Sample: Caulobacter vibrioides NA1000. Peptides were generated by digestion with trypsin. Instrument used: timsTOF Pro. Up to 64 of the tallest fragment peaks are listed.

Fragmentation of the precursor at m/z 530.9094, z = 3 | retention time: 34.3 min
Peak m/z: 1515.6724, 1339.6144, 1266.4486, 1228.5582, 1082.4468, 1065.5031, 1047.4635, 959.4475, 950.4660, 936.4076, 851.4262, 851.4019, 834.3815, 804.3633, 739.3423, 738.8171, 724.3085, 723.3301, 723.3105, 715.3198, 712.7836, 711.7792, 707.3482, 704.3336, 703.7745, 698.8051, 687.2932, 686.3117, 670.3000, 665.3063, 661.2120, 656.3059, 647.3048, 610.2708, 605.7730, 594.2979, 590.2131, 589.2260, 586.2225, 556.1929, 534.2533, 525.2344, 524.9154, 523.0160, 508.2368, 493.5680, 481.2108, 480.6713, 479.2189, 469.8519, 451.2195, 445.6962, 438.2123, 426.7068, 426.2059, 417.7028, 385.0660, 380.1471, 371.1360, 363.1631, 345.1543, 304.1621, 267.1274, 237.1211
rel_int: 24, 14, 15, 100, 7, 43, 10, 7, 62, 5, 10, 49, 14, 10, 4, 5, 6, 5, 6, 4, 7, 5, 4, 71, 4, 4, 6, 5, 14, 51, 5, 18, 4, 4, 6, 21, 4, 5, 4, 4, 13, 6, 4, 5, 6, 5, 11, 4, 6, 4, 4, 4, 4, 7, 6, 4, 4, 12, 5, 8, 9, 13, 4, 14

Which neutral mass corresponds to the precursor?
With 1.00728 as the proton mass, (m/z − 1.00728) × 3 = 1589.706 Da.

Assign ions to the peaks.
| m/z | ion |
|---|---|
| 647.3048 | y(5) |
| 704.3336 | y(6) +G |
| 851.4019 | y(7) +F |
| 426.2059 | y(7)^2+ |
| 950.4660 | y(8) +V |
| 1065.5031 | y(9) +D |
| 1228.5582 | y(10) +Y |
| 363.1631 | b(4) |
| 665.3063 | b(12)^2+ |
| 686.3117 | y(6)-H2O |
| 687.2932 | y(6)-NH3 |
| 834.3815 | y(7)-NH3 |
| 605.7730 | y(10)-H2O^2+ |
| 656.3059 | y(11)-H2O^2+ |
| 1515.6724 | y(13)-H2O |
| 345.1543 | b(4)-H2O |
| 524.9154 | prec-H2O^3+ |
| 525.2344 | prec-NH3^3+ |
| 380.1471 | internal TYD |

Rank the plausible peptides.
- GGFTYDVFGDRNDK [0.99]

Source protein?
OAR protein (CCNA_00974, A0A0H3C6X0), residues 598 to 611.

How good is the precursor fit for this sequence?
The calculated value is m/z 530.9110, and the resulting error is -2.9 ppm.

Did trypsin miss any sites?
1 found, after R11.